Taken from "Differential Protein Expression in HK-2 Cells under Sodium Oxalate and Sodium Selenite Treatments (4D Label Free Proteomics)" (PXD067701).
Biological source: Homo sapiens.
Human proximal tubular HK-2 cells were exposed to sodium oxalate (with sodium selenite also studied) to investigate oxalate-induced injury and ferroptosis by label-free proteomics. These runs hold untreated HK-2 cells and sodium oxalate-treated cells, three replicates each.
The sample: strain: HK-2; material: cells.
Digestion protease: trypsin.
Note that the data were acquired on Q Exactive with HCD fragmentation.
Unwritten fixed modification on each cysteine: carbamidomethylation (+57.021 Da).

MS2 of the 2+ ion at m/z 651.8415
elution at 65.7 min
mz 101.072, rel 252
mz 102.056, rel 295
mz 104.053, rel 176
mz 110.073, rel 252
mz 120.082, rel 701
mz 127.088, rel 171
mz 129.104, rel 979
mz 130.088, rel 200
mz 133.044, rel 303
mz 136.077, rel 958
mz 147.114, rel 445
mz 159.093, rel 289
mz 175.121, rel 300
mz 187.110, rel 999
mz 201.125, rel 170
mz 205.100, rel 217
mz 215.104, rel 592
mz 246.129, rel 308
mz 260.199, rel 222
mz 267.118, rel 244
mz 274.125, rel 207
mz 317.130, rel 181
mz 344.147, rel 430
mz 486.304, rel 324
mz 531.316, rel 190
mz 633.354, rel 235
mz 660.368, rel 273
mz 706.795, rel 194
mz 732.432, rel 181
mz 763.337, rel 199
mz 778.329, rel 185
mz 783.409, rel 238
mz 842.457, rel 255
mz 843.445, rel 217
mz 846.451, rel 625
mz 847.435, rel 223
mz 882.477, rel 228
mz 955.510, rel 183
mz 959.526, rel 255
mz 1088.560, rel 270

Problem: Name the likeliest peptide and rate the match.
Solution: DVELWEGEVVK
Confidence: 99%

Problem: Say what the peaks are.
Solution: 187.110 is a2 | 129.104 is y1-H2O | 846.451 is y7 | 215.104 is b2 | 147.114 is y1 | 344.147 is b3 | 102.056 is E immonium | 159.093 is W immonium | 660.368 is y6 | 1088.560 is y9 | 959.526 is y8 | 130.088 is y1-NH3 | 531.316 is y5

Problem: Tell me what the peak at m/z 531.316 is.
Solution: That peak, m/z 531.316, is y5: the last 5 residues (GEVVK), charge 1+.

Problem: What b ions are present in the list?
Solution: b2 and b3.

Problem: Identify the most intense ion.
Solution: The peak at m/z 187.110 belongs to a2, i.e. the first 2 residues (DV), charge 1+, minus CO.

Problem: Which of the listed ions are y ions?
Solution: y1, y5, y6, y7, y8 and y9.